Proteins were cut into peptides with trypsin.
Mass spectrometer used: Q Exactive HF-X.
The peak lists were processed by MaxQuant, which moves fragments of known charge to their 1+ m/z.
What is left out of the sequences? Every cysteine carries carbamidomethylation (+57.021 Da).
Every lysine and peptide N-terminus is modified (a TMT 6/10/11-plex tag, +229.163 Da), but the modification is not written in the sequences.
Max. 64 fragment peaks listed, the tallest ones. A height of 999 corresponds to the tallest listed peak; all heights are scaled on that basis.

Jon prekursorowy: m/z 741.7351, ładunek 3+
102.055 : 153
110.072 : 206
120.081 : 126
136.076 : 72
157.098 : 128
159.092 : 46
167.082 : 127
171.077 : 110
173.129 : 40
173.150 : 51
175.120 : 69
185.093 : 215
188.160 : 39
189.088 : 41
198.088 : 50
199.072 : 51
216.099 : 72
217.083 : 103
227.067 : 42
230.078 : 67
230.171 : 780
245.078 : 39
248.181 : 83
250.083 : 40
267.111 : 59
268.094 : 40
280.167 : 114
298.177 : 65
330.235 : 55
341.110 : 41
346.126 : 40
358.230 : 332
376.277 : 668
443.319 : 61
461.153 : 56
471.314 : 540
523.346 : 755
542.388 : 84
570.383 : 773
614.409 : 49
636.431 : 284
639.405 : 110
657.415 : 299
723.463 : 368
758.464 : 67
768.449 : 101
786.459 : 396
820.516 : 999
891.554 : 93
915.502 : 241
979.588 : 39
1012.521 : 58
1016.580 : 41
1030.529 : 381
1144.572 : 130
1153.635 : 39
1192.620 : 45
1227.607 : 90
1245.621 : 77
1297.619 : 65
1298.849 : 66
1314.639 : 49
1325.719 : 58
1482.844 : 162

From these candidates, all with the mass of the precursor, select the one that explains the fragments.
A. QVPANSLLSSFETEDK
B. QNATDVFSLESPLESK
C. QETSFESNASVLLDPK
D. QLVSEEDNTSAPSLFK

D (QLVSEEDNTSAPSLFK).

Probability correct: 0.99
Fragment annotation:
376.277 → y1
523.346 → y2
636.431 → y3
723.463 → y4
820.516 → y5
891.554 → y6
358.230 → b1
471.314 → b2
570.383 → b3
657.415 → b4
786.459 → b5
915.502 → b6
1030.529 → b7
1144.572 → b8
1245.621 → b9
639.405 → b4-H2O
768.449 → b5-H2O
1012.521 → b7-H2O
1227.607 → b9-H2O
1314.639 → b10-H2O
330.235 → a1
443.319 → a2
542.388 → a3
758.464 → a5
157.098 → internal PS-CO
167.082 → internal PS-H2O
171.077 → internal TS-H2O
185.093 → internal PS
189.088 → internal TS
198.088 → internal NT-H2O
199.072 → internal SE-H2O
216.099 → internal NT
217.083 → internal SE
227.067 → internal ED-H2O
230.078 → internal DN
245.078 → internal ED
280.167 → internal PSL-H2O
298.177 → internal PSL
346.126 → internal SEE
461.153 → internal SEED
102.055 → Imm-E
120.081 → Imm-F
230.171 → intact tag